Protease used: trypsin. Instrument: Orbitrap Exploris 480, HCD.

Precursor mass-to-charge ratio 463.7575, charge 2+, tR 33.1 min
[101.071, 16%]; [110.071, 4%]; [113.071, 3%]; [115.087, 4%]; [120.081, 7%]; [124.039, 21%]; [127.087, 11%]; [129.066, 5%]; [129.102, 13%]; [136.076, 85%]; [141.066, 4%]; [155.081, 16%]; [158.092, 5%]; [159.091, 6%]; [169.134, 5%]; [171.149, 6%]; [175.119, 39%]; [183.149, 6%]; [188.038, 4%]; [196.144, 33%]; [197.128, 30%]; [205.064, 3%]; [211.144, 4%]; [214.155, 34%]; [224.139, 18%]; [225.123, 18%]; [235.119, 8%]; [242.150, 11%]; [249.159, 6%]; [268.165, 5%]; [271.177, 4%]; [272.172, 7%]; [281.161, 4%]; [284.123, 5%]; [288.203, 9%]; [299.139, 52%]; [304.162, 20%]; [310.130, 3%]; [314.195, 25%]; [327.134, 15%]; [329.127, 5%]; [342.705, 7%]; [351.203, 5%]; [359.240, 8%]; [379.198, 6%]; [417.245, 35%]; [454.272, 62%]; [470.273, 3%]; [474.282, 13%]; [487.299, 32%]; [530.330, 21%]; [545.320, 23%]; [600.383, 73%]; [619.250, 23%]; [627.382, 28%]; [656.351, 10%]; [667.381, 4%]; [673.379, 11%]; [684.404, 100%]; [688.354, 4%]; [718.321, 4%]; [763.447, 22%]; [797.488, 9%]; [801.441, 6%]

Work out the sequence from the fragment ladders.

For the precursor at m/z 463.7575 in charge state 2+, the neutral mass is 925.500 Da.

y ions read from the C-terminal end; the starting point is water plus a proton (19.018):
y1 175.119: +156.101 = R
y2 288.203: +113.084 = L/I
y3 359.240: +71.037 = A
y4 487.299: +128.059 = Q
y5 600.383: +113.084 = L/I
y6 763.447: +163.064 = Y
What remains between the final y ion and the whole peptide (MH+)? 163.06 = Y

Matched to YYIQALR, 925.502 Da calc. The ladders do not distinguish L from I.

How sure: 99%
Peak assignments: 101.07 (Imm-Q); 136.08 (Imm-Y); 158.09 (y1-NH3); 175.12 (y1); 271.18 (y2-NH3); 288.20 (y2); 299.14 (a2); 327.13 (b2); 359.24 (y3); 470.27 (y4-NH3); 487.30 (y4); 600.38 (y5); 763.45 (y6)
Probable second peptide in the scan: QLGPLLER (2+), giving 242.15 (b2); 304.16 (y2); 417.25 (y3); 530.33 (y4); 627.38 (y5); 684.40 (y6); 797.49 (y7)